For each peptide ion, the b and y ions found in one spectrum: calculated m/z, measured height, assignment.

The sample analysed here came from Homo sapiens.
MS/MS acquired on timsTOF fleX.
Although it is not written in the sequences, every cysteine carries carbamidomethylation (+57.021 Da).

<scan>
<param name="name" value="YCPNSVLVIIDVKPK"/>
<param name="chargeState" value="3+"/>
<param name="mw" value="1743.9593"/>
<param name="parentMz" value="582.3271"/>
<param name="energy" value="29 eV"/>
<x>711.44 586.36 699.44 812.52 622.23 911.59 791.46 1024.68 471.33 662.91 721.30 350.22 834.38 324.10 605.89 512.84 1210.78 244.17 406.77 372.26 456.30 535.20 933.45 1046.53 1123.74</x>
<ab>999 642 563 468 412 383 365 347 329 282 280 279 208 204 196 178 178 165 159 145 133 123 89 81 57</ab>
<assignment>"y13(2+)" "y5" "y6" "y7" "b5" "y8" "y14(2+)" "y9" "y4" "y12(2+)" "b6" "y6(2+)" "b7" "b2" "y11(2+)" "y9(2+)" "y11" "y2" "y7(2+)" "y3" "y8(2+)" "b4" "b8" "b9" "y10"</assignment>
</scan>

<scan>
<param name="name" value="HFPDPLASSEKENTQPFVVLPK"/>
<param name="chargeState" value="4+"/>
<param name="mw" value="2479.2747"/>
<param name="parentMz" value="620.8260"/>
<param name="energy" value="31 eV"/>
<x>594.27 799.51 389.70 285.13 851.95 1012.99 702.45 497.21 555.39 456.32 887.47 778.39 707.35 1081.49</x>
<ab>999 913 835 714 549 521 457 450 450 435 421 378 300 78</ab>
<assignment>"b5" "y7" "b7(2+)" "b2" "y15(2+)" "b18(2+)" "y6" "b4" "y5" "y4" "y16(2+)" "b7" "b6" "b10"</assignment>
</scan>

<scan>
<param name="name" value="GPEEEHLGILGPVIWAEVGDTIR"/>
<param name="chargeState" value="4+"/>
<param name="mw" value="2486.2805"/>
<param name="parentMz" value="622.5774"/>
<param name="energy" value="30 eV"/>
<x>860.45 561.30 789.41 660.37 615.31 566.79 523.77 849.95 664.85 679.27 580.31 721.39 413.17 814.43 792.35 1159.61 1132.56 962.46 389.25 1102.59 914.47 1328.68 849.37 1075.54 538.27 1441.77 1046.53 504.28</x>
<ab>999 863 830 807 676 610 544 516 441 436 431 389 375 375 366 352 347 324 319 310 300 235 220 220 216 211 174 122</ab>
<assignment>"y8" "y5" "y7" "y6" "b12(2+)" "b11(2+)" "y9(2+)" "b16(2+)" "b13(2+)" "b6" "y10(2+)" "b14(2+)" "b4" "b15(2+)" "b7" "y10" "b11" "b9" "y3" "y20(2+)" "b17(2+)" "b13" "b8" "b10" "b10(2+)" "b14" "y9" "y4"</assignment>
</scan>